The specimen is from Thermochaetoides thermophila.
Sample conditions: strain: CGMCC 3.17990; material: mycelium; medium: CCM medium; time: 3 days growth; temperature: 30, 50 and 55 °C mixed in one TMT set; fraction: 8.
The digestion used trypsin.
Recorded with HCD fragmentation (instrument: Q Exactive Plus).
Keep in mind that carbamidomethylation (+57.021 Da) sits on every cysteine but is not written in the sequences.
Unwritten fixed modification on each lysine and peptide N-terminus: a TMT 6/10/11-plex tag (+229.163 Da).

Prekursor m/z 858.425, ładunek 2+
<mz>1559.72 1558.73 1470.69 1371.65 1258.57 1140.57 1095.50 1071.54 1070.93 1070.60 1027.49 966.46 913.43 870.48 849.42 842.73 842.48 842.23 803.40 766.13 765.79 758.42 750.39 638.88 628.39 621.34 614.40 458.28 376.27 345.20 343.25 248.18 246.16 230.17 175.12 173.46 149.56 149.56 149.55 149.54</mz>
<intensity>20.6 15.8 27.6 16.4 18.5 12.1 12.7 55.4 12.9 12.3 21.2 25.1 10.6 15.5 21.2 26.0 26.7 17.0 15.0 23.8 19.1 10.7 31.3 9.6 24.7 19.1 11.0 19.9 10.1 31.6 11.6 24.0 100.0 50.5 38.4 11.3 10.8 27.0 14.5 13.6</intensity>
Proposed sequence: DLYEYGGLGSADAR (99%)
Modifications: only the fixed ones
Monoisotopic mass: 1714.8365 Da
Matched intensity: 51%
Source protein: Altered inheritance of mitochondria protein 24, mitochondrial (CTHT_0050020, G0SBE8)
Location: 63-76
Protein's organism: Chaetomium thermophilum
Assigned peaks: 175.12 -> y1, 230.17 -> cleaved tag, 246.16 -> y2, 345.20 -> b1, 458.28 -> b2, 621.34 -> b3, 750.39 -> b4, 803.40 -> y9, 849.42 -> parent-H2O²⁺, 966.46 -> y10, 1027.49 -> b7, 1095.50 -> y11, 1140.57 -> b8, 1258.57 -> y12, 1371.65 -> y13, 1470.69 -> b12